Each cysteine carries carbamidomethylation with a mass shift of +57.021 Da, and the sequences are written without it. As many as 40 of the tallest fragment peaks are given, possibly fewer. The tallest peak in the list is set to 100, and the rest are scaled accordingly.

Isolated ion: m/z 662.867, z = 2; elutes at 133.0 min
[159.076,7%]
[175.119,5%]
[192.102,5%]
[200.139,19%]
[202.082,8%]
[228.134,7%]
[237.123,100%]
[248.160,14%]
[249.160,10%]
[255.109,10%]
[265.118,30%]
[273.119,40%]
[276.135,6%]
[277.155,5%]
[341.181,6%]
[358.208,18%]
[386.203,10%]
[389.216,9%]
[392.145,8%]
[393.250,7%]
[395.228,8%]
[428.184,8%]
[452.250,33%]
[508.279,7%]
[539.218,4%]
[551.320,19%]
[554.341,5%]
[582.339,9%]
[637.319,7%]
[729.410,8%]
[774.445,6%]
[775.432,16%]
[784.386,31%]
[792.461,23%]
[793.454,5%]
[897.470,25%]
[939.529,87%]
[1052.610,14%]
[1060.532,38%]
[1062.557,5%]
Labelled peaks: [(248.160, "y2 +TK"), (395.228, "y3 +F"), (452.250, "y4 +G"), (551.320, "y5 +V"), (792.461, "y7 +QL"), (939.529, "y8 +F"), (1052.610, "y9 +I"), (159.076, "b2 +AS"), (273.119, "b3 +N"), (386.203, "b4 +I"), (774.445, "y7-18"), (775.432, "y7-17"), (255.109, "b3-18"), (358.208, "a4"), (200.139, "NI-28 internal"), (202.082, "SN internal"), (228.134, "NI internal"), (276.135, "FQ internal"), (389.216, "IFQ internal")]
Rank 1: ASNIFQLVGFTK
Estimated probability: 99%
Close rivals: none
Modified residues: none; Monoisotopic mass: 1323.7187 Da; Matched intensity: 52%; Cleavages seen: 8 of 11; From protein: Uncharacterized protein aq_243 (aq_243, O66606); Position in protein: 416-427; Precursor neutral mass: 1323.719 Da; Residues whose order the peaks leave open: A1-S2, Q6-L7, T11-K12

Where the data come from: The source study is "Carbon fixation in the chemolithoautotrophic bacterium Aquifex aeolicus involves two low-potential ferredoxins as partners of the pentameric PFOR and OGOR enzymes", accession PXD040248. Derived from Aquifex aeolicus. Recorded for this sample: strain: VF5; material: cells; medium: SME mineral medium with H2/CO2 and thiosulfate; time: late exponential phase; extract: soluble fraction. The protease here was trypsin. Tandem mass spectra were obtained on Q Exactive by means of HCD fragmentation.